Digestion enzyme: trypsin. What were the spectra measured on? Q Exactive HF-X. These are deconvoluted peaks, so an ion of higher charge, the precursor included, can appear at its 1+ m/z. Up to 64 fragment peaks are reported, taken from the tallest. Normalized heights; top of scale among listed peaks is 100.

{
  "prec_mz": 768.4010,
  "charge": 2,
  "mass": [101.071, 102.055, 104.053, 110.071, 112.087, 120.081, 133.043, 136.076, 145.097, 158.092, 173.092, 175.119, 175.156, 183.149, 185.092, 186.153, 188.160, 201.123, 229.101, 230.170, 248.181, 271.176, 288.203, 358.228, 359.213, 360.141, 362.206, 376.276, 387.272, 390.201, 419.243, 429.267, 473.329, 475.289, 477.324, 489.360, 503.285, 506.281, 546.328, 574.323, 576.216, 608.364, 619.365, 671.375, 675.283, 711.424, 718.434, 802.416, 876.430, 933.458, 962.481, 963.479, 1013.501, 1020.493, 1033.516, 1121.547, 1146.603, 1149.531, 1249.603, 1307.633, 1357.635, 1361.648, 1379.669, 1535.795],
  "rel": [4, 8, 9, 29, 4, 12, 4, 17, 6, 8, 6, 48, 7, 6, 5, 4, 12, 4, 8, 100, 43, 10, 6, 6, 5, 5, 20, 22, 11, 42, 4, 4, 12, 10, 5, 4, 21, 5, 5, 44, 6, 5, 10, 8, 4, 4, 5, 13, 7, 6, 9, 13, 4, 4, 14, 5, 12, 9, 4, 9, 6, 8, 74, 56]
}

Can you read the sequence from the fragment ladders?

From precursor m/z 768.4010 and charge 2+, the neutral mass comes to 1534.787 Da.

Starting from water plus a proton (19.018), the y series reads from the C-terminus:
y1 175.119: +156.101 = R
y2 288.203: +113.084 = L/I
y3 387.272: +99.069 = V
y? 962.481: +575.209 = a gap, left open
y? 1033.516: +71.035 = A
y? 1146.603: +113.087 = L/I
From the end of the y ladder to the whole peptide (MH+): 389.19 = C(+57.02) with the terminal +229.16

Reading from the N-terminal end, the b series starts at a proton (1.007):
b1 390.201: +389.194 = C(+57.02) with the terminal +229.16
b2 503.285: +113.084 = L/I
b3 574.323: +71.038 = A
b4 671.375: +97.052 = P
b5 802.416: +131.041 = M
b6 933.458: +131.042 = M
b7 1020.493: +87.035 = S
b8 1149.531: +129.038 = E
Step from the final b ion to the whole peptide (MH+ - H2O): 368.25 = a gap, left open

Peptide: (tmt)-C(cam)LAPMMSEVIR | calculated mass: 1534.787 Da. The ladders do not distinguish L from I.

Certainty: 0.99
Fragment annotation: y1 = 175.119; y2 = 288.203; y3 = 387.272; y8 = 962.481; y9 = 1033.516; y10 = 1146.603; b1 = 390.201; b2 = 503.285; b3 = 574.323; b4 = 671.375; b5 = 802.416; b6 = 933.458; b7 = 1020.493; b8 = 1149.531; y1-NH3 = 158.092; y2-NH3 = 271.176; a1 = 362.206; a2 = 475.289; a3 = 546.328; p = 1535.795; internal-PMM = 360.141; internal-PMMSE = 576.216; internal-PMMSEV = 675.283; imm. E = 102.055; imm. M = 104.053; imm. R-NH3 = 112.087; imm. C(cam) = 133.043; whole tag = 230.170